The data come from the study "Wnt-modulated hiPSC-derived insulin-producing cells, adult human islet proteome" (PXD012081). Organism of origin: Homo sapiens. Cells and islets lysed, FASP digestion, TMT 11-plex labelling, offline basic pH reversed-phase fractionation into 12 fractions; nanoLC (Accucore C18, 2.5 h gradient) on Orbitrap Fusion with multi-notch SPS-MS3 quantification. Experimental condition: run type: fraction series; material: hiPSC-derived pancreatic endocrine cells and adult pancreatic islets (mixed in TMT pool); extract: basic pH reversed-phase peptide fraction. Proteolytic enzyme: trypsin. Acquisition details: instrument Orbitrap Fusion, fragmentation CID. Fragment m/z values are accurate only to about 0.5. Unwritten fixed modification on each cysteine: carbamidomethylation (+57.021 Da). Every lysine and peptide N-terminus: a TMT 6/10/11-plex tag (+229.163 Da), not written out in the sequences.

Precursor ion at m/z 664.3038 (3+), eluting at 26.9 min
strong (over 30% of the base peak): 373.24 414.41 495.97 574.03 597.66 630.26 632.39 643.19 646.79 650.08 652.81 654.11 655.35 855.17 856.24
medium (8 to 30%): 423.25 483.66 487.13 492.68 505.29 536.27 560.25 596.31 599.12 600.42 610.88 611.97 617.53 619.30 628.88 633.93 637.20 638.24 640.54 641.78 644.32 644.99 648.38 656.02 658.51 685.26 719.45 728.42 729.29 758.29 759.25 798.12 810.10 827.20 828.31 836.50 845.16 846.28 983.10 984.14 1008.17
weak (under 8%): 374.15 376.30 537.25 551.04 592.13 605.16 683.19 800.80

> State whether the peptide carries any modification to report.
Yes, the following: oxidation on M11.

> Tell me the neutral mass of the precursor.
First m/z − 1.00728, then × 3: 1989.890 Da.

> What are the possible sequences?
SSPEQSYQGDM[Oxidation]YPTR
Estimated confidence: 99%

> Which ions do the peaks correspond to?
{"y7": 855.17, "b9++": 597.66, "b4": 630.26, "y9++": 574.03, "y7 isotope": 856.24, "y3": 373.24, "y8": 983.10, "b6": 845.16, "b5": 758.29, "y10++": 617.53, "b11++": 728.42, "b6-H2O": 827.20, "y4": 536.27, "y8 isotope": 984.14, "b6 isotope": 846.28, "y6": 798.12, "prec-H2O+++": 658.51, "b5 isotope": 759.25, "a2": 376.30, "y3 isotope": 374.15, "b12-H2O++": 800.80, "y5": 683.19, "y4 isotope": 537.25}

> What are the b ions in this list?
b4, b5, b6, b9 and b11.